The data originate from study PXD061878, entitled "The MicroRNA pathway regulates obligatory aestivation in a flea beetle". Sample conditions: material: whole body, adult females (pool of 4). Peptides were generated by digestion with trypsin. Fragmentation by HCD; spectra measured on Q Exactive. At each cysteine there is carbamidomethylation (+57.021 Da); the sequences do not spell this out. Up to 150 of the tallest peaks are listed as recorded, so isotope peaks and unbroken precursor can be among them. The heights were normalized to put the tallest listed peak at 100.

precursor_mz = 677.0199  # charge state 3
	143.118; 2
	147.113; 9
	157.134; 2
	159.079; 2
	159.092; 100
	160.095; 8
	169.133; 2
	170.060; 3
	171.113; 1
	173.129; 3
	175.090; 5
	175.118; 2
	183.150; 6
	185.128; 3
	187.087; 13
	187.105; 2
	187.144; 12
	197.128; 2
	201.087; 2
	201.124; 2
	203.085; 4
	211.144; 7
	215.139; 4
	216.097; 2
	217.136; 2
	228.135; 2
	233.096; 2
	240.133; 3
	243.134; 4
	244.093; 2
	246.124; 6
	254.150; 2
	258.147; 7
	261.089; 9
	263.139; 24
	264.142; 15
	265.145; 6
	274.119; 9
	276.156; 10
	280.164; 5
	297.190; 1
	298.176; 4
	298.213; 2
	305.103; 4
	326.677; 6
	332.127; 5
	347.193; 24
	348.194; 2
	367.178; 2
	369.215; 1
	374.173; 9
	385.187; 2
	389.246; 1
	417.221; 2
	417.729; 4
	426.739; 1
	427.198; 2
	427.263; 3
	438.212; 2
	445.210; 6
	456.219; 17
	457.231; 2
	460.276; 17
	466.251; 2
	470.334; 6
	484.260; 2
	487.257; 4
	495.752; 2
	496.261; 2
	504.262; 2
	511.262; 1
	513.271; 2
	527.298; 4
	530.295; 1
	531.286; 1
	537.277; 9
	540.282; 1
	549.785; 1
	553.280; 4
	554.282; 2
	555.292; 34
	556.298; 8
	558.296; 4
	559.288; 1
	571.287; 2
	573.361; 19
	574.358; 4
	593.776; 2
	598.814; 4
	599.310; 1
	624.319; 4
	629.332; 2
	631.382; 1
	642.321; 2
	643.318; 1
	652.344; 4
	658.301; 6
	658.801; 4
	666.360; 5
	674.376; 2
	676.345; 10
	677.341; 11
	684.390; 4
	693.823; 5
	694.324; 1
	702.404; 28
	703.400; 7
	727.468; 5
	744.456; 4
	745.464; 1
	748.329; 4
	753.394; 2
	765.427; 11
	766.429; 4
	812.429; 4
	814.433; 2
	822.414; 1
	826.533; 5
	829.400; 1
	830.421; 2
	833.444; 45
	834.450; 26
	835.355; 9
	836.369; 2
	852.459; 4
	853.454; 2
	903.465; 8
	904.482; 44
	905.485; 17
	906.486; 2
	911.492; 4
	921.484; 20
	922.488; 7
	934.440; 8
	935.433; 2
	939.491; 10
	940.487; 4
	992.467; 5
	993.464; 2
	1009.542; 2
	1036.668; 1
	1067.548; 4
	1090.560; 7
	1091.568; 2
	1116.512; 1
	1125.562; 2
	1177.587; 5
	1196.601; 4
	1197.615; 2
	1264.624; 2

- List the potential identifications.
  VPTWAPLSSWAMELLAEK
Match confidence: confident, 99%

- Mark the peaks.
  147.113	y1
276.156	y2
347.193	y3
460.276	y4
573.361	y5
702.404	y6
833.444	y7
417.221	y7^2
904.482	y8
1090.560	y9
1177.587	y10
1264.624	y11
197.128	b2
298.176	b3
484.260	b4
555.292	b5
652.344	b6
765.427	b7
852.459	b8
939.491	b9
1125.562	b10
1196.601	b11
258.147	y2-H2O
684.390	y6-H2O
280.164	b3-H2O
537.277	b5-H2O
921.484	b9-H2O
169.133	a2
527.298	a5
911.492	a9
157.134	LA-CO internal
173.129	LS-CO internal
175.090	AM-CO internal
183.150	PL-CO internal
185.128	LA internal
201.087	AE internal
201.124	LS internal
203.085	AM internal
211.144	PL internal
215.139	EL-CO internal
233.096	ME-CO internal
243.134	EL internal
246.124	SW-CO internal
261.089	ME internal
274.119	SW internal
298.213	LLA internal
332.127	AME internal
367.178	PTW-H2O internal
369.215	APLS internal
374.173	MEL internal
385.187	PTW internal
445.210	AMEL internal
487.257	MELL internal
553.280	PTWAP internal
571.287	PLSSW internal
642.321	PLSSWA internal
666.360	PTWAPL internal
159.092	imm. W
160.095	imm. W 13C
348.194	y3 13C
554.282	PTWAP internal 13C
556.298	b5 13C
766.429	b7 13C
834.450	y7 13C
905.485	y8 13C
906.486	y8 13C2
922.488	b9-H2O 13C
940.487	b9 13C
1091.568	y9 13C

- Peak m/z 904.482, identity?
  The peak at m/z 904.482 is the ion y8, which here means the last 8 residues (AMELLAEK), charge 1+.

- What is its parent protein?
  DZF domain-containing protein (PSYICH_LOCUS7988, A0A9P0CZX7), residues 696 to 713.